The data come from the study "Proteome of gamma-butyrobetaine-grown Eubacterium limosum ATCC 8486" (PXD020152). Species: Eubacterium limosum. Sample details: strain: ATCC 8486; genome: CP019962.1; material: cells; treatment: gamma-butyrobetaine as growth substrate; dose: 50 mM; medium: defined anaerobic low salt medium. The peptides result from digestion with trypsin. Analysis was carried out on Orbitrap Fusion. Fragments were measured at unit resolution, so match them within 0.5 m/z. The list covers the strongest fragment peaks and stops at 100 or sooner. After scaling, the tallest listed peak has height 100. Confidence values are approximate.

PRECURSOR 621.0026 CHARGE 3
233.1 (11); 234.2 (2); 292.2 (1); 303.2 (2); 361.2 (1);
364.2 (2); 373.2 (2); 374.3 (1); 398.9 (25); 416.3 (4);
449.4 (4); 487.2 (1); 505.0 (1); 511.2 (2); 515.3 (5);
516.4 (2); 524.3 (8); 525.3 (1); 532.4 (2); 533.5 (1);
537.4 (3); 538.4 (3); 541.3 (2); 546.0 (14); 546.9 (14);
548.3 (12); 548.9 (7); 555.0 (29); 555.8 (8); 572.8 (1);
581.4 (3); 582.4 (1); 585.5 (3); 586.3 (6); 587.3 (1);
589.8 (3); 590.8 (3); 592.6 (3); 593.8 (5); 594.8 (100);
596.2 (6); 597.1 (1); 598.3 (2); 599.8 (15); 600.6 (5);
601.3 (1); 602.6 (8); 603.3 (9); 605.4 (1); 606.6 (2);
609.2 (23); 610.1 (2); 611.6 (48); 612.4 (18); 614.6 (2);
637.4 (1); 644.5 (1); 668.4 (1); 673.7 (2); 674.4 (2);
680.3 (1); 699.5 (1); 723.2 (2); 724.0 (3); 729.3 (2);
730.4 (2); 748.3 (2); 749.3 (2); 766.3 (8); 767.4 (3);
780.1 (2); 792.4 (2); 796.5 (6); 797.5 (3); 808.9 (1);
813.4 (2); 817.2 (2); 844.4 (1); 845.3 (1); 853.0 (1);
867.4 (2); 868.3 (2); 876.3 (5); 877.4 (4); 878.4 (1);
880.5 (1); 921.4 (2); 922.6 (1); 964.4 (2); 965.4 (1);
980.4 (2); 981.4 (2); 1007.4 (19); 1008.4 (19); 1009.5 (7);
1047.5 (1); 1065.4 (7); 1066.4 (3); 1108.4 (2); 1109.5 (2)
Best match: LMTQYEPTTPIAVIQR (highly likely, 90%)
Elemental formula: C83H137N21O25S; Error: +2.4 ppm; Explained intensity: 21%; Bond coverage: 6 of 15; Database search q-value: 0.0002; Observed mass: 1859.986 Da
Fragment matches: [(398.9, "y7++"), (416.3, "y3"), (449.4, "y8++"), (515.3, "y4"), (516.4, "y4 M+1"), (524.3, "b9-H2O++"), (548.3, "y10++"), (586.3, "y5"), (587.3, "y5 M+1"), (609.2, "a5"), (766.3, "b6"), (767.4, "b6 M+1"), (796.5, "y7"), (797.5, "y7 M+1"), (964.4, "b8"), (965.4, "b8 M+1"), (1065.4, "b9"), (1066.4, "b9 M+1")]